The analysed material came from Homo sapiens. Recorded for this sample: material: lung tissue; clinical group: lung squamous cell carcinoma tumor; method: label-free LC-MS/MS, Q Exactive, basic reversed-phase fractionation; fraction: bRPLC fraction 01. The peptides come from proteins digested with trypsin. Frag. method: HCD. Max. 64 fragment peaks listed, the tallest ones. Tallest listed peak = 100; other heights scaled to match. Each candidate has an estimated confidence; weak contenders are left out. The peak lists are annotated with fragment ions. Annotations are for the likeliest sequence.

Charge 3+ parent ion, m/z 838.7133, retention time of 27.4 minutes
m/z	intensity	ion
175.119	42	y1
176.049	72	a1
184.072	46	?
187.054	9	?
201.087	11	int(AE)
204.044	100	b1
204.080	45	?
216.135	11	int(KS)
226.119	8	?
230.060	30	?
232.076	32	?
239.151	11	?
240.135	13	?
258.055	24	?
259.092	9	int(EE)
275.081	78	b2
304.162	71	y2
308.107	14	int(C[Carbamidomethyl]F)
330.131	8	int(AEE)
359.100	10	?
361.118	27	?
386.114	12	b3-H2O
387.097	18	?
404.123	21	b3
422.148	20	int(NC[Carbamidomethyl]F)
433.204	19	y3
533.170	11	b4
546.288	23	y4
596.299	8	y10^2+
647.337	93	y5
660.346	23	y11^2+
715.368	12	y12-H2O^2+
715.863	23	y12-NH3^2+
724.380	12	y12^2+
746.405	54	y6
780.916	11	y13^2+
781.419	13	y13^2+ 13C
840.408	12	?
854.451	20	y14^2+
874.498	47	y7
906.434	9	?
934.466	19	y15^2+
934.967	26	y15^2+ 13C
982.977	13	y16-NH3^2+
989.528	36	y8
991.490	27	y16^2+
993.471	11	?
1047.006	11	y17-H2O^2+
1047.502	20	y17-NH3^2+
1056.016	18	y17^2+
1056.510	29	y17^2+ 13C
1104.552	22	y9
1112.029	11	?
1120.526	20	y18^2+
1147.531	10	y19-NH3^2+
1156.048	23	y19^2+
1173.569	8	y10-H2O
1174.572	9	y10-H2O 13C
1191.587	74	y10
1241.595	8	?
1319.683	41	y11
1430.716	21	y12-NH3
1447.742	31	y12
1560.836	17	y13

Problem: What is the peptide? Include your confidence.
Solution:
1. [Carbamyl]-C[Carbamidomethyl]AEENC[Carbamidomethyl]FIQKSDDKVTLEER [very high, 99%]

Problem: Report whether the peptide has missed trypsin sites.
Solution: 2 altogether: after K10 and K14.

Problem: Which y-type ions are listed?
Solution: y1, y2, y3, y4, y5, y6, y7, y8, y9, y10, y11, y12, y13, y14, y15, y16, y17, y18 and y19.